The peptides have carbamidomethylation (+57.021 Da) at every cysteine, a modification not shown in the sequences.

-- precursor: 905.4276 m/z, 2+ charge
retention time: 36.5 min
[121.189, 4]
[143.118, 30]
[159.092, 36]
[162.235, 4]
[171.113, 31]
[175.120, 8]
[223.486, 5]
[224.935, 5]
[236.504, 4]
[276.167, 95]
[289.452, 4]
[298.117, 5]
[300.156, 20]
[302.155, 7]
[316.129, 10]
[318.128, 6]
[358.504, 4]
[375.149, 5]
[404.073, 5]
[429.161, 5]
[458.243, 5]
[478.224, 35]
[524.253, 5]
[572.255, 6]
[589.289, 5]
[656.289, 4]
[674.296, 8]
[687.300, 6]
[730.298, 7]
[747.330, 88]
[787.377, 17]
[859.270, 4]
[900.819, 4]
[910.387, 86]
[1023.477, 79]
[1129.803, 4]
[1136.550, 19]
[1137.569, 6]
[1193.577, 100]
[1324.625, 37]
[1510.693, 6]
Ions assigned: y11 1193.58; y2 276.17; y7 747.33; y8 910.39; y9 1023.48; y12 1324.63; W immonium 159.09; y4 478.22; b2 171.11; a2 143.12; b3 300.16; y10 1136.55; b7 787.38; internal-EW 316.13; y1 175.12; b6 674.30; y7-NH3 730.30; internal-MGI 302.16; y13 1510.69; internal-WM 318.13; internal-WMG 375.15; internal-EW-H2O 298.12; b6-H2O 656.29
Matches:
1) GLEWMGIIYPGDSDTR: 0.99
Formula: C80H120N20O26S
Mass error: +0.2 ppm
Share of listed intensity explained: 90%
Bonds covered: 11 of 15
Organism: Homo sapiens
Order not shown by the fragments: G1-L2, P10-D12, S13-D14

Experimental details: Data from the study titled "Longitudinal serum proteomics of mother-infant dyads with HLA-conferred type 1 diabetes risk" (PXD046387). Source organism: Homo sapiens. Recorded for this sample: material: serum; clinical group: HLA-conferred type 1 diabetes risk. Digest: trypsin. Fragmentation: HCD; instrument: Q Exactive HF.